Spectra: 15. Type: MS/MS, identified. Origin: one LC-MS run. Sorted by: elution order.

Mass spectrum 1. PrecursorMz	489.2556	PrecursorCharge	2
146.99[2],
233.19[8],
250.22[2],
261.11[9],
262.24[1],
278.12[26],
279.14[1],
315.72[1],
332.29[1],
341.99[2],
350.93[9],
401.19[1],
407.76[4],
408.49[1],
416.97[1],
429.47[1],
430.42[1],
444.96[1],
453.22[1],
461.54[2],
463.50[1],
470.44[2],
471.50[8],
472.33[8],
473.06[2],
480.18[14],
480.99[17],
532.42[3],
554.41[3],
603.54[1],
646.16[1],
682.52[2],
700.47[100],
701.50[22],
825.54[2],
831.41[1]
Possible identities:
1. YNPAAEGKK	very strong
Modified residues: none; Monoisotopic mass: 976.4978 Da; Bonds covered: 4 of 8
Ion assignments: 700.47 y7 | 278.12 b2 | 701.50 y7 13C | 480.18 prec-H2O^2 | 350.93 y7^2 | 261.11 b2-NH3 | 532.42 y5 | 682.52 y7-H2O | 146.99 y1 | 332.29 y3

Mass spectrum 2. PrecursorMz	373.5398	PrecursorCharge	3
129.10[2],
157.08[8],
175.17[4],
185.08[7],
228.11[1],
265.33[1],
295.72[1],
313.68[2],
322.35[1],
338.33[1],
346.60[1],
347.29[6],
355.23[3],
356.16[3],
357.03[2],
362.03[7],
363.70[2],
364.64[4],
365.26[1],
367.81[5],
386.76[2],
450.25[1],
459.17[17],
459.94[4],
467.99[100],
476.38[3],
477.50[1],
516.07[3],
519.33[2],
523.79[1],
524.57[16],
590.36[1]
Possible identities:
1. ALKSENESLK	very strong
Modified residues: none; Monoisotopic mass: 1117.5979 Da; Bonds covered: 4 of 9
Ion assignments: 467.99 y8^2 | 524.57 y9^2 | 157.08 a2 or b3^2 | 185.08 b2 | 347.29 y3 | 367.81 prec-H2O^3 | 476.38 y4 | 477.50 y4 13C

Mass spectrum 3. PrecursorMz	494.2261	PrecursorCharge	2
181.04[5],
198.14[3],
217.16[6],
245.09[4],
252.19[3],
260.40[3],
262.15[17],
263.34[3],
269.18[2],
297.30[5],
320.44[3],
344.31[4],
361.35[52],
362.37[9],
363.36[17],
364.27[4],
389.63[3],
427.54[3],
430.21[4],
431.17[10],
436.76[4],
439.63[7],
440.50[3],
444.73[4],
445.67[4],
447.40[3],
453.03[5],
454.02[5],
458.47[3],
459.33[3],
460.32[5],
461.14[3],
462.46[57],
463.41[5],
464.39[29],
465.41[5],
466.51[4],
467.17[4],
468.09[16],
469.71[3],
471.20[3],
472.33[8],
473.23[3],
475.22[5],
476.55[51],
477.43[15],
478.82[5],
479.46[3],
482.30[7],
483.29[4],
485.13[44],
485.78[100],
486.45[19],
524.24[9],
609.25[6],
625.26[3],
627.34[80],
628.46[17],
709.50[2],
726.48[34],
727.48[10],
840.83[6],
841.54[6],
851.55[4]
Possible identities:
1. M[Oxidation]NVYTTDK	very strong
Modified residues: oxidation on M1; Monoisotopic mass: 986.4379 Da; Bonds covered: 5 of 7
Ion assignments: 627.34 y5 | 361.35 b3 | 485.13 prec-H2O^2 | 726.48 y6 | 464.39 y4 | 262.15 b2 or y2 | 363.36 y3 | 628.46 y5 13C | 727.48 y6 13C | 362.37 b3 13C | 524.24 b4 | 841.54 b7 | 465.41 y4 13C | 344.31 b3-NH3 | 364.27 y3 13C | 447.40 y4-NH3 | 625.26 b5

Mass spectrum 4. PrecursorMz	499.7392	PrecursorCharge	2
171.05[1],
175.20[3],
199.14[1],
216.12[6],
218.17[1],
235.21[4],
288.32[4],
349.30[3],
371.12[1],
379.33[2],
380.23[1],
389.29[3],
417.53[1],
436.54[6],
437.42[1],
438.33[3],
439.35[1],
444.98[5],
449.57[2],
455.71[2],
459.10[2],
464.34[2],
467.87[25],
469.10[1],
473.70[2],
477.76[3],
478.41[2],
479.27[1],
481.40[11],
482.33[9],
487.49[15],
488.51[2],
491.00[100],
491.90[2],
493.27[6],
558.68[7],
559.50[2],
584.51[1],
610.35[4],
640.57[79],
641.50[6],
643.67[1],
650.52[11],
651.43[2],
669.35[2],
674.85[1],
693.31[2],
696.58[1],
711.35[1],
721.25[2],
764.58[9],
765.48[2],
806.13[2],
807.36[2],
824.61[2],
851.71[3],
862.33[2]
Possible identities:
1. M[Oxidation]SNFNTIR	very strong
Modified residues: oxidation on M1; Monoisotopic mass: 997.4651 Da; Bonds covered: 5 of 7
Ion assignments: 491.00 prec-H2O^2 | 650.52 y5 | 764.58 y6 | 288.32 y2 | 235.21 b2 | 610.35 b5 | 175.20 y1 | 389.29 y3 | 349.30 b3 | 807.36 b7-NH3 | 478.41 b4-H2O | 824.61 b7 | 765.48 y6 13C | 651.43 y5 13C

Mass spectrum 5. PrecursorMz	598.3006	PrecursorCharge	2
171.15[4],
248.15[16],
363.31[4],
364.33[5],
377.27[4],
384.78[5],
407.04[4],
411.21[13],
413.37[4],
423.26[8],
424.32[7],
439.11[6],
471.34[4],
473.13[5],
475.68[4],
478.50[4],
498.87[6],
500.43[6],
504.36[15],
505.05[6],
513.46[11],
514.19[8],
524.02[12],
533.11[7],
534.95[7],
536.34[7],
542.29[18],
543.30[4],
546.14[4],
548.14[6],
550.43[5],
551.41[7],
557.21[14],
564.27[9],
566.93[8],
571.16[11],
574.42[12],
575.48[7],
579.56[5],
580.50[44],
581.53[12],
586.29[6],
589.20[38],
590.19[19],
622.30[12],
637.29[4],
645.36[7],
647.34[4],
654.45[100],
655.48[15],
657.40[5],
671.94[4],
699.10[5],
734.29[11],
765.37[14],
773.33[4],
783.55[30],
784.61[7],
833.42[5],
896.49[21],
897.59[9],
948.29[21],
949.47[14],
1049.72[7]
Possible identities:
1. GLEIEPGHDTK	very strong
Modified residues: none; Monoisotopic mass: 1194.5881 Da; Bonds covered: 8 of 10
Ion assignments: 654.45 y6 | 589.20 prec-H2O^2 | 783.55 y7 | 948.29 b9 | 896.49 y8 | 542.29 b5 | 248.15 y2 | 655.48 y6 13C | 504.36 y9-H2O^2 | 765.37 y7-H2O | 557.21 y5 | 949.47 b9 13C | 513.46 y9^2 | 897.59 y8 13C | 784.61 y7 13C | 500.43 y4 | 833.42 b8 | 413.37 b4 | 543.30 b5 13C | 171.15 b2 | 363.31 y3 | 637.29 y6-NH3

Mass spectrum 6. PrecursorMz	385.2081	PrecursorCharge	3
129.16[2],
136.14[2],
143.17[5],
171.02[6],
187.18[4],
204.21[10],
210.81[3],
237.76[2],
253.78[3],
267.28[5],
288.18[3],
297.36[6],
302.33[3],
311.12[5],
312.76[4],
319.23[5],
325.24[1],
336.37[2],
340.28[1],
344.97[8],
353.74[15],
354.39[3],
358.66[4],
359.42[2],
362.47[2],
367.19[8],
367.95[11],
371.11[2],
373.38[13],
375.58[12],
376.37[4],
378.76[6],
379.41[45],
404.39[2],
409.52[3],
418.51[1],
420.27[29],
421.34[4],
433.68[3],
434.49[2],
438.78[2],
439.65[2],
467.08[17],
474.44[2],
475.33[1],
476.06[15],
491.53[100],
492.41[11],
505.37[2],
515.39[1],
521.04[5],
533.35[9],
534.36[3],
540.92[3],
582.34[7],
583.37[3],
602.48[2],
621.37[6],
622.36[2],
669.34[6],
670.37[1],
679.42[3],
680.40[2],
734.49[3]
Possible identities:
1. LKEYSLTDGK	very strong
Modified residues: none; Monoisotopic mass: 1152.6027 Da; Bonds covered: 5 of 9
Ion assignments: 379.41 prec-H2O^3 | 420.27 y4 | 467.08 b8-H2O^2 | 476.06 b8^2 | 367.95 b6^2 | 204.21 y2 | 533.35 y5 | 621.37 b5 | 267.28 y5^2 | 319.23 y3 | 521.04 y9^2 | 187.18 y2-NH3 | 421.34 y4 13C | 734.49 b6 | 622.36 b5 13C

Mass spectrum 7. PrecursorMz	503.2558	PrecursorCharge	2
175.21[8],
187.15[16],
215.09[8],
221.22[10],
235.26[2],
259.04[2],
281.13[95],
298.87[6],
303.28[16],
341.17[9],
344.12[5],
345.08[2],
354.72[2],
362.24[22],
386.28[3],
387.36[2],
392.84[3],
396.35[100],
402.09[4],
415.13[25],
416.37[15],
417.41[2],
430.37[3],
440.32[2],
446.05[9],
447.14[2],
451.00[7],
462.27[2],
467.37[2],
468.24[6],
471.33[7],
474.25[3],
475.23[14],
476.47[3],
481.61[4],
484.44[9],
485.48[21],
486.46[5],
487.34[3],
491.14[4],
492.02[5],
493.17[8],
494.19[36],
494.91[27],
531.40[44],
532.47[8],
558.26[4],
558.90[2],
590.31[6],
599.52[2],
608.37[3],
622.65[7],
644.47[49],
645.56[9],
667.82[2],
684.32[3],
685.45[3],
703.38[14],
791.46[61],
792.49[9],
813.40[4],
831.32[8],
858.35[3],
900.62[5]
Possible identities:
1. DVM[Oxidation]IDLQR	very strong
Modified residues: oxidation on M3; Monoisotopic mass: 1004.4961 Da; Bonds covered: 7 of 7
Ion assignments: 396.35 y6^2 | 791.46 y6 | 644.47 y5 | 531.40 y4 | 494.19 prec-H2O^2 | 362.24 b3 | 187.15 a2 | 303.28 y2 | 416.37 y3 | 475.23 b4 | 703.38 b6 | 792.49 y6 13C | 446.05 y7^2 | 645.56 y5 13C | 532.47 y4 13C | 175.21 y1 | 215.09 b2 | 590.31 b5 | 344.12 b3-H2O | 813.40 b7-H2O | 417.41 y3 13C

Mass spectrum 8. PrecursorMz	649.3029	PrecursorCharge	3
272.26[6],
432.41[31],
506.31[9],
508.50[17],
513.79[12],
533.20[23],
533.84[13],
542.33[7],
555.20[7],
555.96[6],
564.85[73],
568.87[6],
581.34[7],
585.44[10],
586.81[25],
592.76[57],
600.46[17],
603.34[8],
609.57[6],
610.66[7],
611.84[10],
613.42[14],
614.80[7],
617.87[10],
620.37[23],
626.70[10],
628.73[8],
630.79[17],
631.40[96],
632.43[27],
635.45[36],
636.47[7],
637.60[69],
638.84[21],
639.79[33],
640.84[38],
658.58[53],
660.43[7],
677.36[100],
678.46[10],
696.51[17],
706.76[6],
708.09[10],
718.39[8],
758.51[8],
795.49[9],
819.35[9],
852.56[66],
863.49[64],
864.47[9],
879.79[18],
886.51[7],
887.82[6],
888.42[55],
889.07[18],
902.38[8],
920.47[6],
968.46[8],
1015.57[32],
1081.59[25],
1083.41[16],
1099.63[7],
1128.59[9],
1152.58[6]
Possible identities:
1. VAPYTVSTTYWGNDESR	very strong
Modified residues: none; Monoisotopic mass: 1944.8854 Da; Bonds covered: 12 of 16
Ion assignments: 677.36 y6 | 631.40 b6 | 863.49 y7 | 888.42 y15^2 | 658.58 y11^2 | 635.45 b11^2 | 432.41 y7^2 | 632.43 b6 13C | 620.37 y5 | 1083.41 b10 | 613.42 b6-H2O | 513.79 y8^2 | 678.46 y6 13C | 708.09 y12^2 | 864.47 y7 13C | 819.35 b8 | 506.31 y4 | 603.34 y5-NH3 or a6 | 758.51 y13^2 | 718.39 b7 | 660.43 y6-NH3 | 614.80 y10^2 | 542.33 b10^2 | 886.51 b16^2 | 920.47 b9

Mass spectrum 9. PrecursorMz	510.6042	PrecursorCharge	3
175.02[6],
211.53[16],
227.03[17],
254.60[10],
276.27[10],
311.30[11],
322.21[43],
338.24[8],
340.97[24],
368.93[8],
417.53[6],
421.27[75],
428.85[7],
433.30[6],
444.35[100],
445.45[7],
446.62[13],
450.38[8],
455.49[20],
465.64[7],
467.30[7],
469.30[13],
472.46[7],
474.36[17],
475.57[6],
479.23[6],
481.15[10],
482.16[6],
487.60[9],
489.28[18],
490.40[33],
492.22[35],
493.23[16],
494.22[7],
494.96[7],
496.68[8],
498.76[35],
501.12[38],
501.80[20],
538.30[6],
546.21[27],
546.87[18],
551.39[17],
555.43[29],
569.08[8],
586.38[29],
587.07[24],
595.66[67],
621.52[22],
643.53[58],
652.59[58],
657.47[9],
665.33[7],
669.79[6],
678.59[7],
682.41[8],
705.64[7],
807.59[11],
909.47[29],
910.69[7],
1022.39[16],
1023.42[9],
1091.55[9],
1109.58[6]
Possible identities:
1. ILNPINEDLSVM[Oxidation]R	very strong
Modified residues: oxidation on M12; Monoisotopic mass: 1528.7919 Da; Bonds covered: 11 of 12
Ion assignments: 421.27 y3 | 595.66 y10^2 | 643.53 y11-H2O^2 | 652.59 y11^2 | 322.21 y2 | 490.40 y8^2 | 909.47 b8 | 586.38 y10-H2O^2 | 555.43 b10^2 | 455.49 b8^2 | 546.87 y9^2 | 551.39 b5 | 311.30 y5^2 | 276.27 b5^2 | 254.60 y4^2 | 1091.55 b10-H2O | 368.93 y6^2 | 678.59 b12^2 | 665.33 b6 | 1109.58 b10 | 175.02 y1 | 433.30 y7^2

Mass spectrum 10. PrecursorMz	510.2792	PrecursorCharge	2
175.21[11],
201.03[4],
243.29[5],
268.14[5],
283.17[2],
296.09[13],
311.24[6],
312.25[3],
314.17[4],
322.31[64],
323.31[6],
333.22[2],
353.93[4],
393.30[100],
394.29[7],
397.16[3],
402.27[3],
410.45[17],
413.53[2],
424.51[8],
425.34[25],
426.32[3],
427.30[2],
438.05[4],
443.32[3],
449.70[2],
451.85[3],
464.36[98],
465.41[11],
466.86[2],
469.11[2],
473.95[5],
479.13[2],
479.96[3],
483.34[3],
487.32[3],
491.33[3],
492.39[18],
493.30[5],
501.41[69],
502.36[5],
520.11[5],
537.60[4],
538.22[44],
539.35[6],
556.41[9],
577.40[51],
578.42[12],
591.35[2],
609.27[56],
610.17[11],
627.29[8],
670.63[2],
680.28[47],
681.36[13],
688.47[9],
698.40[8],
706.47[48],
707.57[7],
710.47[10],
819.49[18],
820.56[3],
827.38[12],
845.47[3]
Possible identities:
1. EAIELAAFR	very strong
Modified residues: none; Monoisotopic mass: 1018.5447 Da; Bonds covered: 7 of 8
Ion assignments: 393.30 y3 | 464.36 y4 | 501.41 prec-H2O^2 | 322.31 y2 | 577.40 y5 | 706.47 y6 | 425.34 b4-H2O | 819.49 y7 | 410.45 y7^2 | 296.09 b3-H2O | 578.42 y5 13C | 175.21 y1 | 465.41 y4 13C | 688.47 y6-H2O | 556.41 b5 | 698.40 b7 | 394.29 y3 13C | 707.57 y6 13C | 314.17 b3 | 443.32 b4 | 845.47 b8 | 426.32 b4-H2O 13C | 820.56 y7 13C

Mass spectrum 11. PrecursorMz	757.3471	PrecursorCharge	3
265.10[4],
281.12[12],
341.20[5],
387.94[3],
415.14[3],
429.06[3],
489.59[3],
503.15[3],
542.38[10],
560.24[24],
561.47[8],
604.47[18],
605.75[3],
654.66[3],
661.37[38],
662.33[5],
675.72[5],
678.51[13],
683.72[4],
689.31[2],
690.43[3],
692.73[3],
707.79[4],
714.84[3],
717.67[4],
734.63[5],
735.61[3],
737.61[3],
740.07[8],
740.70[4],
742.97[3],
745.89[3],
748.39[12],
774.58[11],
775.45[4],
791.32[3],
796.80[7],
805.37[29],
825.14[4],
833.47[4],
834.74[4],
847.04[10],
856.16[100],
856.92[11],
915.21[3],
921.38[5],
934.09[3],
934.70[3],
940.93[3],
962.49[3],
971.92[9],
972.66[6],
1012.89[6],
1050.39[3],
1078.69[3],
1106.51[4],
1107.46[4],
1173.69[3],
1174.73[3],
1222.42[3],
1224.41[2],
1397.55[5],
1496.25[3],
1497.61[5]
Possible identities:
1. VEVTMPEEYM[Oxidation]GDVIGDINSR	very strong
Modified residues: oxidation on M10; Monoisotopic mass: 2269.0242 Da; Bonds covered: 9 of 19
Ion assignments: 856.16 y15^2 | 661.37 y6 | 805.37 b14^2 | 560.24 b5 | 604.47 y5 or b10-H2O^2 | 678.51 y12^2 | 281.12 b5^2 | 774.58 y7 | 542.38 b5-H2O | 847.04 y15-H2O^2 | 971.92 y17^2 | 1397.55 b12 | 662.33 y6 13C | 921.38 y16^2 | 775.45 y7 13C | 742.97 y13^2 | 387.94 y7^2 | 1078.69 b9

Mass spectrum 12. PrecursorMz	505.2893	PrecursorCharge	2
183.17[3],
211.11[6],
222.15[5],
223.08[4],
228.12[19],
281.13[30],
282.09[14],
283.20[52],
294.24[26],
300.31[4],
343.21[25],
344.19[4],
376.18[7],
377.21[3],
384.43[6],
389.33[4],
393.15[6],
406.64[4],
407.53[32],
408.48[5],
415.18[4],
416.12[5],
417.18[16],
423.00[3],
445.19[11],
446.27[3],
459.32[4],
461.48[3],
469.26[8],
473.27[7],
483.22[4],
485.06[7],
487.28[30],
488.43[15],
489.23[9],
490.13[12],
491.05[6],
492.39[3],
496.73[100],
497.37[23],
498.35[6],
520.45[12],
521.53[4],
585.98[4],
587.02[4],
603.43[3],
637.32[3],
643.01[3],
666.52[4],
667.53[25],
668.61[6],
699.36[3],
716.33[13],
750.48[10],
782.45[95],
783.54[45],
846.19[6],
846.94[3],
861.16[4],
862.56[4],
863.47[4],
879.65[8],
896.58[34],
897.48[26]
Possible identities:
1. INDFILFK	very strong
Modified residues: none; Monoisotopic mass: 1008.5644 Da; Bonds covered: 6 of 7
Ion assignments: 496.73 prec-H2O^2 | 782.45 y6 | 783.54 y6 13C | 896.58 y7 | 407.53 y3 | 294.24 y2 | 343.21 b3 | 667.53 y5 | 228.12 b2 | 716.33 b6 | 490.13 b4 | 520.45 y4 | 473.27 b4-NH3 | 211.11 b2-NH3 | 668.61 y5 13C | 408.48 y3 13C | 521.53 y4 13C | 389.33 y3-H2O | 603.43 b5 | 699.36 b6-NH3

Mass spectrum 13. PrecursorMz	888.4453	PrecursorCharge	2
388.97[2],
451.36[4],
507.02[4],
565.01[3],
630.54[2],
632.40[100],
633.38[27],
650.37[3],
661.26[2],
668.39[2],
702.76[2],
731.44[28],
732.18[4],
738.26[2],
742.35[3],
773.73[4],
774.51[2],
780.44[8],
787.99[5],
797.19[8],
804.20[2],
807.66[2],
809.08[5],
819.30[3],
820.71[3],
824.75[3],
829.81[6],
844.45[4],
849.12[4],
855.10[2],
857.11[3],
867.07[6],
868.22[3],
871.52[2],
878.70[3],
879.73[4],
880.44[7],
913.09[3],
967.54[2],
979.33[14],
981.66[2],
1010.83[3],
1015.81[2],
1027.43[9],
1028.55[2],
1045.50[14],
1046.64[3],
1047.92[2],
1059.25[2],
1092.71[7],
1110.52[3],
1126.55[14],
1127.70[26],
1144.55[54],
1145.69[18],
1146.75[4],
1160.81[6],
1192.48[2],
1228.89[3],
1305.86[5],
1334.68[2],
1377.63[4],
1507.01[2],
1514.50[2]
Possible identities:
1. NGVEANVLTFVPMNDR	strong
Modified residues: none; Monoisotopic mass: 1774.8672 Da; Bonds covered: 5 of 15
Ion assignments: 632.40 y5 | 1144.55 b11 | 731.44 y6 | 633.38 y5 13C | 1127.70 b11-NH3 | 1145.69 b11 13C | 1126.55 b11-H2O | 1045.50 b10 | 979.33 y8 | 1027.43 b10-H2O | 780.44 b8-NH3 | 1092.71 y9 | 880.44 b9-H2O | 1305.86 y11 | 1046.64 b10 13C

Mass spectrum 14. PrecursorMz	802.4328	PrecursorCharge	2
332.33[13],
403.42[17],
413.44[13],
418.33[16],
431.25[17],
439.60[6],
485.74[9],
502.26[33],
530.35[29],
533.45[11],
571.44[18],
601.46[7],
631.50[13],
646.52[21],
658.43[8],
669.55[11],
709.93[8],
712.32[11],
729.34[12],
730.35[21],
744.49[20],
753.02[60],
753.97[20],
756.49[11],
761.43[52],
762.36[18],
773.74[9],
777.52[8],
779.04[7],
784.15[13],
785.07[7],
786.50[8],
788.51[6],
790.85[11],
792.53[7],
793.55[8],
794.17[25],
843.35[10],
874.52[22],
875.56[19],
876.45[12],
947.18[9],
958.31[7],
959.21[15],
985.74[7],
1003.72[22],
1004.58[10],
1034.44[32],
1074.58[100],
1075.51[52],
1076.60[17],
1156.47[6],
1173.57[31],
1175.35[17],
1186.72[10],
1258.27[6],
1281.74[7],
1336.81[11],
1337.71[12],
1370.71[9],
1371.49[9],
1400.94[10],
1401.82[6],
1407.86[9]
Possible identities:
1. VPAYVAELDLDALSK	very strong
Modified residues: none; Monoisotopic mass: 1602.8505 Da; Bonds covered: 12 of 14
Ion assignments: 1074.58 y10 | 753.02 y14^2 | 1075.51 y10 13C | 761.43 y7 | 502.26 y9^2 | 1173.57 y11 | 530.35 b5 | 874.52 y8 | 730.35 b7 | 646.52 y6 | 762.36 y7 13C | 431.25 b4 | 418.33 y4 | 1337.71 y12 13C | 1336.81 y12 | 712.32 b7-H2O | 533.45 y5 | 843.35 b8 | 1186.72 b11 | 1407.86 y13 | 1370.71 b13 | 793.55 prec-H2O^2 | 601.46 b6

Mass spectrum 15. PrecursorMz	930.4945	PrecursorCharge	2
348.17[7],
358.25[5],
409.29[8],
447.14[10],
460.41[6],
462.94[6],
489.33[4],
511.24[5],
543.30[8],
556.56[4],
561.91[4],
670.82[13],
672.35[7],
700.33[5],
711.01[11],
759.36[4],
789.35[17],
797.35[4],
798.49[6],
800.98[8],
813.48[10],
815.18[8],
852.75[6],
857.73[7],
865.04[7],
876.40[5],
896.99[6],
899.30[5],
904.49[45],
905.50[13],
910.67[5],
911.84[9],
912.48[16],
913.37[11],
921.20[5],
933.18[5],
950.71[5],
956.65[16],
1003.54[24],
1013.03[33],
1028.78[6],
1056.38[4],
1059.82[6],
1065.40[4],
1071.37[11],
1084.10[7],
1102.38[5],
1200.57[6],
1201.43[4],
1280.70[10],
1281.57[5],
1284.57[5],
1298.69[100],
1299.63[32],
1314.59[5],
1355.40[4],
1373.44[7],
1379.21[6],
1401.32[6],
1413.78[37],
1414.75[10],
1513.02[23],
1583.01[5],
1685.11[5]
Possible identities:
1. AYIVDPVVVDELSDVAR	very strong
Modified residues: none; Monoisotopic mass: 1858.9676 Da; Bonds covered: 9 of 16
Ion assignments: 1298.69 y12 | 904.49 y8 | 1413.78 y13 | 1299.63 y12 13C | 1003.54 y9 | 1513.02 y14 | 789.35 y7 | 956.65 b9 | 905.50 y8 13C | 1071.37 b10 | 1414.75 y13 13C | 447.14 b4 | 813.48 y15^2 | 1280.70 y12-H2O | 348.17 b3 | 460.41 y4 | 1200.57 b11 | 1281.57 y12-H2O 13C | 1201.43 b11 13C

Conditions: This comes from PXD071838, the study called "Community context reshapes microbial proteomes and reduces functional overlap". Proteins were subjected to digestion with trypsin. Fragmentation | CID. Low-resolution MS/MS; allow 0.5 m/z on fragment masses.